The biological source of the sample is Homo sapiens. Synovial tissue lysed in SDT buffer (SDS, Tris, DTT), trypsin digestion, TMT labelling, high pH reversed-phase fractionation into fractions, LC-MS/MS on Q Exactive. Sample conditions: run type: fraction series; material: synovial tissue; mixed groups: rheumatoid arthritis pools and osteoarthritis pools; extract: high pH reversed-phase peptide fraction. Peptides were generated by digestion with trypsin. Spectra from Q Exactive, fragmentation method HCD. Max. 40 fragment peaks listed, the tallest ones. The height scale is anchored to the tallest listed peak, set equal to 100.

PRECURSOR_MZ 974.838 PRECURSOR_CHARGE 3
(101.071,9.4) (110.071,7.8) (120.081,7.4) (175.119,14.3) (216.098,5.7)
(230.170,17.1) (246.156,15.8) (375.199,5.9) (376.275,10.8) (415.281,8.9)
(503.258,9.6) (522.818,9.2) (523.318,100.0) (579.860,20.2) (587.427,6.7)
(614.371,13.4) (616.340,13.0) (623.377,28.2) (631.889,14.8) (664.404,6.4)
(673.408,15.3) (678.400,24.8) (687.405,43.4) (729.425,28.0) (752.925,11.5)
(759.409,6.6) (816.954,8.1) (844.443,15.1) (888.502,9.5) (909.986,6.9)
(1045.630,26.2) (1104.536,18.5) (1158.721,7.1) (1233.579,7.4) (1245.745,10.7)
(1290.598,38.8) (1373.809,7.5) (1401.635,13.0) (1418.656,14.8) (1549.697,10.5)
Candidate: (tmt)-K(tmt)LETDISQMQGEMEDILQEAR 0.99
Mods: a TMT 6/10/11-plex tag on the N-terminus and a TMT 6/10/11-plex tag on K1
Molecular formula: C117[13C]8H210N30[15N]2O43S2
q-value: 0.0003
Source protein: Myosin-2 (MYH2, Q9UKX2)
Protein positions: 1735-1755
Peak assignments: 101.071 (imm Q), 175.119 (y1), 216.098 (int SQ), 230.170 (tag ion), 246.156 (y2), 375.199 (y3), 415.281 (b3²⁺), 503.258 (y4), 523.318 (b5²⁺), 579.860 (b6²⁺), 587.427 (b1), 614.371 (b7-H2O²⁺), 616.340 (y5), 623.377 (b7²⁺), 678.400 (b8-H2O²⁺), 687.405 (b8²⁺), 729.425 (y6), 752.925 (b9²⁺), 816.954 (b10²⁺), 909.986 (b12²⁺), 1045.630 (b5), 1104.536 (y9), 1158.721 (b6), 1233.579 (y10), 1245.745 (b7), 1290.598 (y11), 1373.809 (b8), 1401.635 (y12-NH3), 1418.656 (y12), 1549.697 (y13)